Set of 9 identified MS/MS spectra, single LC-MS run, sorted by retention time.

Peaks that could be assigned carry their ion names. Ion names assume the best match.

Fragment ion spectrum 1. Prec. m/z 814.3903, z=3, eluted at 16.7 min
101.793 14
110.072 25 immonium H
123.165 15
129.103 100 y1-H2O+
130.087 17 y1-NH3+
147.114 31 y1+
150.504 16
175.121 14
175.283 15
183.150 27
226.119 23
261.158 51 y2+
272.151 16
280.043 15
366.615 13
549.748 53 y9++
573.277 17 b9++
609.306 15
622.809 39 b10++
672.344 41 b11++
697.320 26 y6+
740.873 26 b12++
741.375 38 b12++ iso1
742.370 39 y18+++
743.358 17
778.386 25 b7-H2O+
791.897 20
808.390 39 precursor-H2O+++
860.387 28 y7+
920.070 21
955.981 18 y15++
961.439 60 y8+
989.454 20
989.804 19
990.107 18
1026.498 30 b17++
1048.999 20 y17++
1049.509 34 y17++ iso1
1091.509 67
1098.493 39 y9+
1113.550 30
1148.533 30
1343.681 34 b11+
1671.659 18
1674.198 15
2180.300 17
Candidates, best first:
#1 SEKGEKHWYVVHTYSGYENK (prob. 0.99)
Elemental formula: C111H157N29O34

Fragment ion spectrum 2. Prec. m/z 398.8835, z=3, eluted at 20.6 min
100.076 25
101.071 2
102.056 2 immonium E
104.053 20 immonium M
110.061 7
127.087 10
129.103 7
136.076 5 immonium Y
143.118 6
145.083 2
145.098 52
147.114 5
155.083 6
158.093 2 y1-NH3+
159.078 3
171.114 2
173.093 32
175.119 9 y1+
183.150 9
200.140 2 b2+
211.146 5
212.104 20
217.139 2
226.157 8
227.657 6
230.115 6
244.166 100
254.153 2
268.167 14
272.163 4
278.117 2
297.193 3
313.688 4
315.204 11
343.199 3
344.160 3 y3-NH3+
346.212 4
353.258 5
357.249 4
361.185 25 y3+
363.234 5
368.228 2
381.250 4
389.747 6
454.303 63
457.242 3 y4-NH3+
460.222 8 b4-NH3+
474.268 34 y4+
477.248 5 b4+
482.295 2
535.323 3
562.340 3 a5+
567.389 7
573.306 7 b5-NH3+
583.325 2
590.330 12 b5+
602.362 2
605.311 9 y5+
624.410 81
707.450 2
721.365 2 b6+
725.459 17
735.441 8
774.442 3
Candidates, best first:
#1 KAYNLMIGER (prob. 0.99)
Elemental formula: C52H87N15O15S
Likely co-fragmented peptide: ATGLPIPK/2 at m/z 398.75, with 147.114 y1+, 173.093 b2+, 230.115 b3+, 244.166 y2+, 343.199 b4+, 357.249 y3+, 454.303 y4+, 567.389 y5+, 624.410 y6+, 725.459 y7+

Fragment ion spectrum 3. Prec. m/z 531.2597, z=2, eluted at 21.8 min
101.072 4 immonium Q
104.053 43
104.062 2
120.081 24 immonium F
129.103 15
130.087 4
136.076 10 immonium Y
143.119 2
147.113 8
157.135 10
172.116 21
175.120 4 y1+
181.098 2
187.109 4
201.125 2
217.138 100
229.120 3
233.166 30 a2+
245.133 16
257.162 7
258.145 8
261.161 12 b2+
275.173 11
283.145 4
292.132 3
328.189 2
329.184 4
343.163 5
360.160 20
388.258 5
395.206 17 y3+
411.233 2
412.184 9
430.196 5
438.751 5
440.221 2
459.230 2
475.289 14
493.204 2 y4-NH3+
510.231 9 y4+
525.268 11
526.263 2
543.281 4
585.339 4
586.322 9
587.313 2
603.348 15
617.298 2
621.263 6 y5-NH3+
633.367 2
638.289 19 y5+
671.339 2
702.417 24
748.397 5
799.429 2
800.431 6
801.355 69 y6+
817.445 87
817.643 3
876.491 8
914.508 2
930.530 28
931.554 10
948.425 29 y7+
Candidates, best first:
#1 IFYQDGYR (prob. 0.99)
Elemental formula: C50H68N12O14

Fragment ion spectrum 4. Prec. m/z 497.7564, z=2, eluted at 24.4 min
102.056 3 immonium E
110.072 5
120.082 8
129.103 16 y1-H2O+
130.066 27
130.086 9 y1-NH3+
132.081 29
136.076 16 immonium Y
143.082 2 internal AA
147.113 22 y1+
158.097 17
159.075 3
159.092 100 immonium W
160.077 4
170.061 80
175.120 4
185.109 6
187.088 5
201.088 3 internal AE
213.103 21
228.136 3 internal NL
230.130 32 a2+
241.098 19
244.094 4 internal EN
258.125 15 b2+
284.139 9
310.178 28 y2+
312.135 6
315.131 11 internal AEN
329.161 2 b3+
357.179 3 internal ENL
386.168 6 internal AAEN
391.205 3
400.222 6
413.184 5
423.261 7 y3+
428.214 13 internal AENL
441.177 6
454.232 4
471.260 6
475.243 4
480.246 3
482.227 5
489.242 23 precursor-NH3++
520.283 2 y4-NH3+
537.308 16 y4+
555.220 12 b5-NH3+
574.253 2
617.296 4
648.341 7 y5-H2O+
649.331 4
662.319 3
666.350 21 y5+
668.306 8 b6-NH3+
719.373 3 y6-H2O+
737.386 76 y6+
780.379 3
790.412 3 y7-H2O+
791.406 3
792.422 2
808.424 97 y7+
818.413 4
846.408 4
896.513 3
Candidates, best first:
#1 WAAENLYK (prob. 0.99)
Elemental formula: C47H67N11O13

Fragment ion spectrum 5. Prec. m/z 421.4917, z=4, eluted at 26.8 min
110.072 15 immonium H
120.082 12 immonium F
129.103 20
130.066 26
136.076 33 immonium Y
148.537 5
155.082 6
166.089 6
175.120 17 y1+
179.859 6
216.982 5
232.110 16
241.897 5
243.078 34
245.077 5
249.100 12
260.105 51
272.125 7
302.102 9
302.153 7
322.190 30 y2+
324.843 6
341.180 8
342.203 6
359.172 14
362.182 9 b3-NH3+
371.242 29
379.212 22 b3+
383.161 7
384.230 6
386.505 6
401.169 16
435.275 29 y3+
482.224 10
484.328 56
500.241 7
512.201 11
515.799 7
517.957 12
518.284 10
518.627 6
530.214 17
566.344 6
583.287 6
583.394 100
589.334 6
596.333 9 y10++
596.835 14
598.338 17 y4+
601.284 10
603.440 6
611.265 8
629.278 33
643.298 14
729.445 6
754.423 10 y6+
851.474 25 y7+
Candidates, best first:
#1 LQHLPDKPGVYLFR (prob. 0.99)
Elemental formula: C80H123N21O19

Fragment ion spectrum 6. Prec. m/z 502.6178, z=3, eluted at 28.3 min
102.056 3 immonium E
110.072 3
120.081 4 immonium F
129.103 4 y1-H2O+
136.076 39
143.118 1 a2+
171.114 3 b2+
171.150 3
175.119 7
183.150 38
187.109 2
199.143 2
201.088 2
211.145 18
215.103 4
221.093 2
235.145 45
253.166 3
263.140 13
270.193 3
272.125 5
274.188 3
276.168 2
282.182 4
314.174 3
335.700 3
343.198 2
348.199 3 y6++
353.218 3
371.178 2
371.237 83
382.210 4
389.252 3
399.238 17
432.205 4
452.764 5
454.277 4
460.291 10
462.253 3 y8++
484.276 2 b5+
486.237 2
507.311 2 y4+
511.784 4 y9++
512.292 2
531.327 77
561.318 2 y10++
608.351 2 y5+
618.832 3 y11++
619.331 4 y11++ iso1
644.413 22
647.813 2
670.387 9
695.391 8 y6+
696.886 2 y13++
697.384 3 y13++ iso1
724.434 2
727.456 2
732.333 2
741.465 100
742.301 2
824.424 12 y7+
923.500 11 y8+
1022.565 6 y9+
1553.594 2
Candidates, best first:
#1 LGVDVVVESTGRFK (prob. 0.90)
Elemental formula: C67H112N18O21
Likely co-fragmented peptide: VYPIAALTR/2 at m/z 502.30, with 175.119 y1+, 263.140 b2+, 276.168 y2+, 389.252 y3+, 460.291 y4+, 531.327 y5+, 644.413 y6+, 741.465 y7+

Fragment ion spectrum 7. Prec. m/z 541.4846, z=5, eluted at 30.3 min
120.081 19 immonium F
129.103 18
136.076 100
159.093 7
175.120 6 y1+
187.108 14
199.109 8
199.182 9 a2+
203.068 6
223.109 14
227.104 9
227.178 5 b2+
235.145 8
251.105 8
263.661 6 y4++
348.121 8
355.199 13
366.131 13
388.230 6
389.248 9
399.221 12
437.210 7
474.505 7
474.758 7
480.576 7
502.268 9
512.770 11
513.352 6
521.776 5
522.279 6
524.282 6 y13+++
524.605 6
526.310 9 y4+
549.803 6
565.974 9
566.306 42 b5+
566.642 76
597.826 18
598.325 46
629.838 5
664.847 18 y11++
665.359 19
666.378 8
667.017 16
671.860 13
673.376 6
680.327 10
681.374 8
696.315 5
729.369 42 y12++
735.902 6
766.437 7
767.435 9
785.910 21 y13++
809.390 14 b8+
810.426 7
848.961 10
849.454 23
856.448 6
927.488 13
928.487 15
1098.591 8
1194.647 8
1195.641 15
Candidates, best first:
#1 ILAHMAGDPNLLEAFRQGQDIHTR (prob. 0.90)
Elemental formula: C117H187N37O35S

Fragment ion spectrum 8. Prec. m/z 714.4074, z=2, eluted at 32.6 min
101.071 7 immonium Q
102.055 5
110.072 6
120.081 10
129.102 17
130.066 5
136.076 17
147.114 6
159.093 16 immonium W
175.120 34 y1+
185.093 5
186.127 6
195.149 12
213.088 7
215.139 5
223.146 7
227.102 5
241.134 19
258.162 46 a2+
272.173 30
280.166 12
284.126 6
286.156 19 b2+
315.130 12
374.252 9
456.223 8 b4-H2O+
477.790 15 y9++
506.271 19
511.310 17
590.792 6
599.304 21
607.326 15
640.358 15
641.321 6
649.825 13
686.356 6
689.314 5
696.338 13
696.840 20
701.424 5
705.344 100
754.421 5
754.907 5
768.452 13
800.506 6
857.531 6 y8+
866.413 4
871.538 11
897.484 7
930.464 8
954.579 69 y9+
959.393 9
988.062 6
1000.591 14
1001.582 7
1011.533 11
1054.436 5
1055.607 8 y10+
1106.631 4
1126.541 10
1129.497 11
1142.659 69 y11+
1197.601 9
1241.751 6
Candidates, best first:
#1 WVSTPSLQLVAAR (prob. 0.90)
Elemental formula: C65H106N18O18

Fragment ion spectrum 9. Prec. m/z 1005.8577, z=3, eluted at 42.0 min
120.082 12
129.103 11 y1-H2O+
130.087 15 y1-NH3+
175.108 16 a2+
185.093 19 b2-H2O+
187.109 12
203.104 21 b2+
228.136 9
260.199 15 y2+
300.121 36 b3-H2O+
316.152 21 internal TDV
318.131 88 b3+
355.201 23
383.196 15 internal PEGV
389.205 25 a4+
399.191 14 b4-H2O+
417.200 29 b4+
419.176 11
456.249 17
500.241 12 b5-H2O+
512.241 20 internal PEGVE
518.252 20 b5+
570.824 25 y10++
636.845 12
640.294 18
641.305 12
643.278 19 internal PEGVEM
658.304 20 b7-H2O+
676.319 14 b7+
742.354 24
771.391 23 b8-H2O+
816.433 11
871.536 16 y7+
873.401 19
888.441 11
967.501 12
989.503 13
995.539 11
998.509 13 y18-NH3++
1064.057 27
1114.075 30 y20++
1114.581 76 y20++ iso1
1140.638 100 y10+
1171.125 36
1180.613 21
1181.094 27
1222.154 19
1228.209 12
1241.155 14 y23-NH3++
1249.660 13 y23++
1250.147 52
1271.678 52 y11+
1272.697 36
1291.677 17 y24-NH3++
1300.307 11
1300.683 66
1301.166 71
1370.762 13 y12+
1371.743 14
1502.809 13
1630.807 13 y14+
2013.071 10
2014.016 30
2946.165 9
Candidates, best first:
#1 TTDVTGTITLPEGVEMVMPGDNVRLEIK (prob. 0.90)
Elemental formula: C129H219N33O45S2

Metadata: Derived from Desulfofundulus sp. TPOSR. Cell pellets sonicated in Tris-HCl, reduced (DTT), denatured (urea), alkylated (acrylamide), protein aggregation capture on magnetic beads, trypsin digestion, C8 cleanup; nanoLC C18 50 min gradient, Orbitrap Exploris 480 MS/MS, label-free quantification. The digesting enzyme was trypsin. Which instrument and fragmentation? Orbitrap Exploris 480 and HCD.